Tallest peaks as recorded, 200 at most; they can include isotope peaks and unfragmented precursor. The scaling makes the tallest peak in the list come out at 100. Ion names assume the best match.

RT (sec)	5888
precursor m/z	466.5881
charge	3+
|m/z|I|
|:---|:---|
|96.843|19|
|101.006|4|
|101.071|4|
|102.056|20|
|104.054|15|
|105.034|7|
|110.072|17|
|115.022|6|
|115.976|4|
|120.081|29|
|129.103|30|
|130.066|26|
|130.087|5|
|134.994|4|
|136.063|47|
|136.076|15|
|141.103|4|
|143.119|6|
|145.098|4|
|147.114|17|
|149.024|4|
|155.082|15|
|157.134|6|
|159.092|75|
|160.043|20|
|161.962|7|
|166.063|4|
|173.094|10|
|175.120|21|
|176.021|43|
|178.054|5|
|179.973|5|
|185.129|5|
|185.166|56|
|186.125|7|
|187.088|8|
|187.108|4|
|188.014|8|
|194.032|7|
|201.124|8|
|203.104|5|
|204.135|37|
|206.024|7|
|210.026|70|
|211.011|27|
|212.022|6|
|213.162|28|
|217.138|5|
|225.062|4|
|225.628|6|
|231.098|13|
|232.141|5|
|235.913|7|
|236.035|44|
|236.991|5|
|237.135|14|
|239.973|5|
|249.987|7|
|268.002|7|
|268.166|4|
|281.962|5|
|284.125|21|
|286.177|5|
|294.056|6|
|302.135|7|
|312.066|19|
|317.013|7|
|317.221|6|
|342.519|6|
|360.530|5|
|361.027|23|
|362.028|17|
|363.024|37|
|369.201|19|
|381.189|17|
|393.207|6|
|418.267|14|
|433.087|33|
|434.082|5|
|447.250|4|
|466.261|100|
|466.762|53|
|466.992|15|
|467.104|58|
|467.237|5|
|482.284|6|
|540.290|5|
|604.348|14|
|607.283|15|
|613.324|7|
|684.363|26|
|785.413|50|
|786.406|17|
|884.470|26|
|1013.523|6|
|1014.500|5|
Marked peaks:
ion	m/z
y1 +R	175.120
y2 +G	232.141
y3 +H	369.201
y4 +L	482.284
y5 +M	613.324
y6 +A	684.363
y7 +T	785.413
y7(2+)	393.207
y8 +V	884.470
y9 +E	1013.523
b2 +VL	213.162
a2	185.166
int LAT-H2O	268.166
int ATE-H2O	284.125
int LAT	286.177
int ATE	302.135
immonium E	102.056
immonium M	104.054
immonium H	110.072
Sequence: VLATEVTAMLHGR, 0.90
Error: -5.1 ppm
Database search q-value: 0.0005

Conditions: Peptides were produced with trypsin as the protease. The instrument in this experiment was Q Exactive.